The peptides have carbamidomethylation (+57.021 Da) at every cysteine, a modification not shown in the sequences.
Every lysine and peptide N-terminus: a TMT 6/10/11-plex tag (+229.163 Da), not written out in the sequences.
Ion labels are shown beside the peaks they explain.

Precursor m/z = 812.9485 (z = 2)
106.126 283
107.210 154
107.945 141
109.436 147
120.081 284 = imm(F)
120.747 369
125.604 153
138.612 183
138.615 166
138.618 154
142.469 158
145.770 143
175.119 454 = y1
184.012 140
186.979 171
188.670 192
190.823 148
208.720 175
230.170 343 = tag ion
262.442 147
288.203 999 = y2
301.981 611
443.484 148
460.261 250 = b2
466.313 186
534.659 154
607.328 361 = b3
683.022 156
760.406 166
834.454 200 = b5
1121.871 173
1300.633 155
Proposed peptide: TEFLNFQLDIR
Estimated confidence: confident
Mods: only the fixed ones
Calculated mass: 1623.8823 Da
Explained intensity: 38%
Bonds covered: 5 of 10
From protein: FI01414p (Mtr3, Q9VW53)

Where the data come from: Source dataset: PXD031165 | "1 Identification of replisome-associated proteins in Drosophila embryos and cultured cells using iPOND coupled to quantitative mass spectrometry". Origin (species): Drosophila melanogaster. Sample details: material: whole embryos; time: 3-5 h after egg laying (post-MZT); extract: iPOND streptavidin pull-down of EdU-labelled nascent chromatin; multiplexed conditions: EdU pulse and thymidine chase replicates. Proteolytic enzyme: trypsin. Fragment ions were generated by HCD.